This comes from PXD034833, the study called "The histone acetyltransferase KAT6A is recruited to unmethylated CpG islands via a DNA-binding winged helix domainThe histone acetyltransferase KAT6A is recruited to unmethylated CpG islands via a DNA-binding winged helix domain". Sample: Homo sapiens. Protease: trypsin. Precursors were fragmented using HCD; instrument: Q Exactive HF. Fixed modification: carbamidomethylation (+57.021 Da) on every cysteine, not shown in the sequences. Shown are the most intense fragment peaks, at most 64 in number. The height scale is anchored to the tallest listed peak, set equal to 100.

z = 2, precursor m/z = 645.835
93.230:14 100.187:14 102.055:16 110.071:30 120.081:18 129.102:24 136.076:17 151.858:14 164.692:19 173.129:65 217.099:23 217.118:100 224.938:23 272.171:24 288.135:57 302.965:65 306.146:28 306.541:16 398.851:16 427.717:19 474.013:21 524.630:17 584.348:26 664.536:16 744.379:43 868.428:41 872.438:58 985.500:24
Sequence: FSAIQCAAAVPR
Chance of being right: 0.90
Backbone bonds with an ion: 5 of 11 | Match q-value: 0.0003 | Source protein: DNA polymerase delta subunit 3 (POLD3, Q15054) | Protein's organism: Homo sapiens | Precursor neutral mass: 1289.655 Da
Labelled peaks:
ion	m/z
y(8)	872.44
b(3)-H2O	288.14
y(7)	744.38
b(3)	306.15
y(6)	584.35
y(2)	272.17
b(2)-H2O	217.10
immonium F	120.08